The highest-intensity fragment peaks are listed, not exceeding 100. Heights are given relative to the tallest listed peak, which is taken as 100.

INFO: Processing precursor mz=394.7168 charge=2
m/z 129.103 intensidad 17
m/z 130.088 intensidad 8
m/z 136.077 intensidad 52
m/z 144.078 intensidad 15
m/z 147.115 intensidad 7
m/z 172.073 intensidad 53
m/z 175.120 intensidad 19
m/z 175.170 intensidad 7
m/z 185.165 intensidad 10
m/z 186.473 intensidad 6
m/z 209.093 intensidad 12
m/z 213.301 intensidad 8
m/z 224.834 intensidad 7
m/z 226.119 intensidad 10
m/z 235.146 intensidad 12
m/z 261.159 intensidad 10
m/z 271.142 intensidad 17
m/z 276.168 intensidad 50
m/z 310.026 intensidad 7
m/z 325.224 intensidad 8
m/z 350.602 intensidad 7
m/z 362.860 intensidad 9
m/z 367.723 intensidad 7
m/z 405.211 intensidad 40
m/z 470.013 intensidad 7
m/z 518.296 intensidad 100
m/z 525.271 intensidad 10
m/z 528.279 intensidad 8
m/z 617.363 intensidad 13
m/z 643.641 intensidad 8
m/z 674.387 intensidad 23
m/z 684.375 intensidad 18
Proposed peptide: NGVIETR [0.99]
Mods: none
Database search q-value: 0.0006
Source protein: Protein 4.1 homolog isoform X1 (LOC113494423, A0A7E5VJS5)
Protein's organism: Trichoplusia ni
Stretches of unproven order: none
Fragment assignments:
ion	m/z
a2+	144.078
b2+	172.073
y1+	175.120
b3+	271.142
y2+	276.168
y3+	405.211
y4+	518.296
y5+	617.363
y6+	674.387

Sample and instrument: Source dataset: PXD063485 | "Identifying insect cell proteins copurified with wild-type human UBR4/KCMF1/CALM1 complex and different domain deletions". Organism: Trichoplusia ni. The sample: strain: High Five cells; material: purified recombinant human UBR4/KCMF1/CALM1 complex with copurified insect proteins; extract: HisTrap affinity and size-exclusion purification. Digestion: trypsin. Instrument used: Orbitrap Exploris 480. Fragmentation used: HCD.